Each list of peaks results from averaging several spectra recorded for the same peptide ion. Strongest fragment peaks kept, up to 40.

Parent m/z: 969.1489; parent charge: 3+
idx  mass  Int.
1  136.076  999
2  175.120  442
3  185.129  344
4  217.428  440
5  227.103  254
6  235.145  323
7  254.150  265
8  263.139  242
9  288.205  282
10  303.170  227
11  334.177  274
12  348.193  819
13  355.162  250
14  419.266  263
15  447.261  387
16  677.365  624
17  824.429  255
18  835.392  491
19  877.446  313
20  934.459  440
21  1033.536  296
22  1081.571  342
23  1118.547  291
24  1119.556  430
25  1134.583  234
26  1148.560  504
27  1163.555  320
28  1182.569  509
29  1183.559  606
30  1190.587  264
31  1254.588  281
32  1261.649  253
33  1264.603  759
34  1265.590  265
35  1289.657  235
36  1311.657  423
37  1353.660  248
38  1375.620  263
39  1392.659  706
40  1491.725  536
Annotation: y7 = 877.446, y9 = 1033.536, y10 = 1148.560, y11 = 1261.649, Y immonium = 136.076
Suggested sequence: ILLS[Carbamidomethyl]SM[Carbamidomethyl]PGCAVTEVEIDGVLHEYSTK (very weak); [Carbamidomethyl]-ILLS[Carbamidomethyl]SMPGCAVTEVEIDGVLHEYSTK (very weak)

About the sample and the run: Sample: Escherichia coli. For these spectra the fragmentation method was HCD.